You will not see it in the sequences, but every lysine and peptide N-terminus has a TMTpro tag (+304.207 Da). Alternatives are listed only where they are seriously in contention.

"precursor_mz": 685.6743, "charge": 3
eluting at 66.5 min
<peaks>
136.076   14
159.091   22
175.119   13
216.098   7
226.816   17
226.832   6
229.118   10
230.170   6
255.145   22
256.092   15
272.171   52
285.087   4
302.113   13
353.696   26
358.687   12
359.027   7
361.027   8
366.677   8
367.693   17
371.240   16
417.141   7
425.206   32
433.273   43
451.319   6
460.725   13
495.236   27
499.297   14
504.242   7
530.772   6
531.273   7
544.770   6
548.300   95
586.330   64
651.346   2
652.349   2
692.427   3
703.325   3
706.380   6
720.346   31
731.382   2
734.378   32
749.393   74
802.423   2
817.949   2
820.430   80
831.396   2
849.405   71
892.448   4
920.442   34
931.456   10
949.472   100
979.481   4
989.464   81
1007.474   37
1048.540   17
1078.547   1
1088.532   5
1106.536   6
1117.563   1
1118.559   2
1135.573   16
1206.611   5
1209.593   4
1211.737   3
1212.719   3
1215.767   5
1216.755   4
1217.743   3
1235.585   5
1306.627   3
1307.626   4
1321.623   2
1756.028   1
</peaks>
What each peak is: y8 949.472, b2 548.300, b6-18 989.464, y7 820.430, y6 749.393, b4 849.405, y5 586.330, y2 272.171, b1 433.273, b6 1007.474, b5 920.442, b3 734.378, y2-17 255.145, imm W 159.091, y9 1048.540, y3 371.240, y10 1135.573, imm Y 136.076, y4 499.297, y1 175.119, int DW 302.113, int VE 229.118, y8-18 931.456, int DWD 417.141, int SQ 216.098, b2-17 531.273, a3 706.380, b7 1106.536, b7-18 1088.532, b8 1235.585, y11 1206.611, a6 979.481, b9 isotope 1307.626, a5 892.448, b9 1306.627, y6-18 731.382, b4-18 831.396, y7-18 802.423, y10-18 isotope 1118.559, y10-18 1117.563, a7 1078.547
Interpretation: QDWDASVEAYSQVPR, probability 99%
Modified residues: only the fixed ones; Calculated monoisotopic mass: 2054.0030 Da; Matched intensity: 78%; Bond coverage: 14 of 14; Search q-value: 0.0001; Precursor neutral mass: 2054.001 Da; Order taken from the database: none

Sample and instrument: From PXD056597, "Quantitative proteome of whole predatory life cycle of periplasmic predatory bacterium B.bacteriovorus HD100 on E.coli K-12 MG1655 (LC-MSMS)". The biological source of the sample is Bdellovibrio bacteriovorus HD100. The sample: strain: HD100 and K-12 MG1655; material: cell pellet; genotype: wild type; medium: Ca/HEPES buffer. The proteins underwent trypsin digestion. The mass spectrometer was Orbitrap Fusion Lumos.